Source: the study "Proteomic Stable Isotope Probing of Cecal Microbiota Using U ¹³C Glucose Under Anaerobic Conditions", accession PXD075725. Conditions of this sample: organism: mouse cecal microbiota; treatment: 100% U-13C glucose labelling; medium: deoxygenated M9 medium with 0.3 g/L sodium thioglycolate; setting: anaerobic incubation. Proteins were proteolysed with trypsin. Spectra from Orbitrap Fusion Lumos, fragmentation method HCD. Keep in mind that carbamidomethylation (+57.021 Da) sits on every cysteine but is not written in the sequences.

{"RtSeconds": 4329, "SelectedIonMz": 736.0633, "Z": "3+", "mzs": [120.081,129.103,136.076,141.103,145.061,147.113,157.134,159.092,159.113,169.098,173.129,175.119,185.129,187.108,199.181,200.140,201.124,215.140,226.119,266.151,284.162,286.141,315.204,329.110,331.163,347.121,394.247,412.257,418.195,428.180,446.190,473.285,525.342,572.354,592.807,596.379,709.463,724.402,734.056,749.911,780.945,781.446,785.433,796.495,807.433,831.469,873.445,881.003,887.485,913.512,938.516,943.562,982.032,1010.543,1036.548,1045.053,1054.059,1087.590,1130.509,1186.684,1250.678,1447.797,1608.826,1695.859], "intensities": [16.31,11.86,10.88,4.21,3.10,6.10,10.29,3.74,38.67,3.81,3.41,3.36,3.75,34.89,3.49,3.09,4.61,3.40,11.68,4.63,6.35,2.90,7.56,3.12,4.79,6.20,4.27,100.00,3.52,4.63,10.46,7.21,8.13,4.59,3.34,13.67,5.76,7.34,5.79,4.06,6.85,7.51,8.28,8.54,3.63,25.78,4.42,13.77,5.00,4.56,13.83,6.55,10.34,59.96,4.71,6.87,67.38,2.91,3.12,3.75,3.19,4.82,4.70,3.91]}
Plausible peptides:
#1 VSGSDVTLNFDKFSIALPPAK (99%)
Modifications: none | Calculated monoisotopic mass: 2205.1681 Da | Precursor mass error: -0.0 ppm | Explained intensity: 83% | Bond coverage: 17 of 20 | Precursor neutral mass: 2205.168 Da | Residues whose order the peaks leave open: N9-F10, D11-K12, P19-A20
Fragment ions: imm(F) 120.081, y1-H2O 129.103, internal SG 145.061, y1 147.113, internal IA-CO 157.134, a2 159.113, b2-H2O 169.098, internal IA 185.129, b2 187.108, y2-H2O 200.140, y2-NH3 201.124, internal TL 215.140, b3-H2O 226.119, internal PPA 266.151, y3 315.204, b4 331.163, internal SGSD 347.121, y4-H2O 394.247, y4 412.257, a5 418.195, b5-H2O 428.180, b5 446.190, y5 525.342, y6 596.379, y7 709.463, y13(2+) 724.402, y14(2+) 780.945, y14(2+) M+1 781.446, y8 796.495, y15(2+) 831.469, y16(2+) 881.003, y17(2+) 938.516, y9 943.562, y18(2+) 982.032, y19(2+) 1010.543, y20-H2O(2+) 1045.053, y20(2+) 1054.059, y11 1186.684, y13 1447.797